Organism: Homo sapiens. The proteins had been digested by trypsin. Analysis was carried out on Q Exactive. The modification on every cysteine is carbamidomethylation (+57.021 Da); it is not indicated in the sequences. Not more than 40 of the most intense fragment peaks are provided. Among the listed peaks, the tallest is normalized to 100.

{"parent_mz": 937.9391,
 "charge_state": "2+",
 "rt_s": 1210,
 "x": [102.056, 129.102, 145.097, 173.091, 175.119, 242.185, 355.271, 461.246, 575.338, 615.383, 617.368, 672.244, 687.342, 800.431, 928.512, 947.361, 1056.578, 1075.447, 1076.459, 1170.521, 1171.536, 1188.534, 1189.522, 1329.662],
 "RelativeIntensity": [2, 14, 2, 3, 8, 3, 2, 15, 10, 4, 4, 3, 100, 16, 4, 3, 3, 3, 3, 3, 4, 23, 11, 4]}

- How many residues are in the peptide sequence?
  17 residues long.

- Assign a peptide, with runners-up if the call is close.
  ATEDEGSEQKIPEATNR, almost certain, 99%

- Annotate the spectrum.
  687.34  y6
1188.53  b11
800.43  y7
461.25  y4
175.12  y1
928.51  y8
1329.66  y12
1056.58  y9
242.19  int. KI
173.09  b2
1170.52  b11-H2O
672.24  b7-H2O
947.36  b9
1076.46  b10 iso1
1075.45  b10
102.06  immonium E
145.10  a2

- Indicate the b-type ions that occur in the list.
  b2, b9, b10 and b11.

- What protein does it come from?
  Antithrombin-III (SERPINC1, P01008), residues 62 to 78.

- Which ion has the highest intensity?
  The identity of the m/z 687.342 peak is y6: the last 6 residues (PEATNR), charge 1+.